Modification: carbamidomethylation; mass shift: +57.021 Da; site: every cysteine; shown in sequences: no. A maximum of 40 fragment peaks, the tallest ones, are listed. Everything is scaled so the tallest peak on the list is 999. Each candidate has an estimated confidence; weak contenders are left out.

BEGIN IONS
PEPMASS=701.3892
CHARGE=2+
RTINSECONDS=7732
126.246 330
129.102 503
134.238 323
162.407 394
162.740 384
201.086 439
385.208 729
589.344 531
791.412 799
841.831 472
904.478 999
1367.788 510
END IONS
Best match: IAEALLSDLPGFR, 90%
Mods: none | Chemical formula: C64H104N16O19 | Calculated monoisotopic mass: 1400.7664 Da | Precursor error: -1.8 ppm | Matched intensity: 55% | Bonds covered: 4 of 12 | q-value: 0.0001 | Protein match: Cytoplasmic dynein 2 heavy chain 1 (DYNC2H1, Q8NCM8) | Residues: 502-514 | Residues the ladder does not order: I1-A4, S7-D8, L9-R13
Peak labels: 904.478 is y8, 791.412 is y7, 385.208 is b4, 589.344 is y5, 201.086 is AE internal

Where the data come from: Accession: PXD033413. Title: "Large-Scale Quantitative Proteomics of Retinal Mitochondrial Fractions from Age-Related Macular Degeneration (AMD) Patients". The sample was obtained from Homo sapiens. The sample: material: retinal pigment epithelium, organelle-enriched fraction; clinical group: early AMD (Minnesota Grading System stage 2). The proteins had been digested by trypsin. Instrument: Orbitrap Fusion Lumos.